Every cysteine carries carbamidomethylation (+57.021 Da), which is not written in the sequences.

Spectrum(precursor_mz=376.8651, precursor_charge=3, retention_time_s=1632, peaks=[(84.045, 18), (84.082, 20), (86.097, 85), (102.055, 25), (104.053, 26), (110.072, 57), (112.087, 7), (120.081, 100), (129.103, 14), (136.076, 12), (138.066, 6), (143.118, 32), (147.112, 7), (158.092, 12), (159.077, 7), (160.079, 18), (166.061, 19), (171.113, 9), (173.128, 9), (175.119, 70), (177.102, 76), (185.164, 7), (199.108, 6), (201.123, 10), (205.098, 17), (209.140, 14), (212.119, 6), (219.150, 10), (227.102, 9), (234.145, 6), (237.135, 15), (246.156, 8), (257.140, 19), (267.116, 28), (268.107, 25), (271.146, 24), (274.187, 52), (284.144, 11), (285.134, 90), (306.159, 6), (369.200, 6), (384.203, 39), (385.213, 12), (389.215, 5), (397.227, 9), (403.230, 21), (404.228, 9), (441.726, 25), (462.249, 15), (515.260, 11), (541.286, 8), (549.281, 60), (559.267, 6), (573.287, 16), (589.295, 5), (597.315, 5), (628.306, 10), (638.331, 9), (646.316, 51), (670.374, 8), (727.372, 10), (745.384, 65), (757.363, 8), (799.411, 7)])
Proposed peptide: VFHVGGEEVR
How sure: 0.99
Modified residues: none
Elemental formula: C50H77N15O15
Monoisotopic mass: 1127.5724 Da
Error: +1.0 ppm
Backbone bonds with an ion: 9 of 9
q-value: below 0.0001
From protein: ABC transporter, ATP-binding protein (MXAN_4174, Q1D4S4)
Residues: 19-28
Taxon: Myxococcus xanthus
Observed mass: 1127.573 Da
Order taken from the database: none
Assignments: E-H2O immonium (84.045), E immonium (102.055), H immonium (110.072), R-NH3 immonium (112.087), F immonium (120.081), y1-NH3+ (158.092), y1+ (175.119), a2+ (219.150), y2+ (274.187), b3+ (384.203), y3+ (403.230), y8++ (441.726), y9++ (515.260), y5+ (589.295), b6+ (597.315), y6-H2O+ (628.306), y6+ (646.316), y7-H2O+ (727.372), y7+ (745.384)

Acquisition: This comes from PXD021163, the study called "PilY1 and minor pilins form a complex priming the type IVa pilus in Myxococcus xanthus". In terms of species, the sample is from Myxococcus xanthus DK 1622. Experimental condition: strain: DK1622 derivative. Digestion was done with trypsin. Spectra from Q Exactive.